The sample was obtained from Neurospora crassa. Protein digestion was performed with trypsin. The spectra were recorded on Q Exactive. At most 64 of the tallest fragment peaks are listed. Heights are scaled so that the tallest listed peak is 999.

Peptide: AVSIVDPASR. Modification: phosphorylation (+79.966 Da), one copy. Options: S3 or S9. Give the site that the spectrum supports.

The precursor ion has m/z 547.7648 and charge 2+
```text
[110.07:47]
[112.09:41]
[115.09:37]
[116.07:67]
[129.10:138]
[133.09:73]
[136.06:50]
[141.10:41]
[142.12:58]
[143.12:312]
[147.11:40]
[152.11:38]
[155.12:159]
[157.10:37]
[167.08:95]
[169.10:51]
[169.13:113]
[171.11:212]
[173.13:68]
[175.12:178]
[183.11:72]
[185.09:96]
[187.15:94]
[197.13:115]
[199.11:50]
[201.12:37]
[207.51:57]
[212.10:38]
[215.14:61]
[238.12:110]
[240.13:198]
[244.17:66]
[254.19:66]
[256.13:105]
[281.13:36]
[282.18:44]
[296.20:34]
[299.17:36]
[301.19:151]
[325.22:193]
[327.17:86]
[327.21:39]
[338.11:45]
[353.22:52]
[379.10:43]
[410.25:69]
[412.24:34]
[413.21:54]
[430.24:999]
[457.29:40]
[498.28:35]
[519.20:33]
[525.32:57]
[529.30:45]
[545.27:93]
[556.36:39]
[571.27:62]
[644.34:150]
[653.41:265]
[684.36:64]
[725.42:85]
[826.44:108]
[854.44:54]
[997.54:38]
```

Answer: S3 (AVS(ph)IVDPASR). With the modification on S3 there is a fit to y4 at 430.24, y5 at 545.27 and y6 at 644.34; with it on S9 there is not.

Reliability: firm
Ion assignments:
y1 175.12
y4 430.24
y5 545.27
y6 644.34
b2 171.11
b3 338.11
y4-NH3 413.21
y8-H3PO4 826.44
b3-H3PO4 240.13
b4-H3PO4 353.22
a2 143.12
internal-PAS-H2O 238.12
internal-PAS 256.13
imm. R-NH3 112.09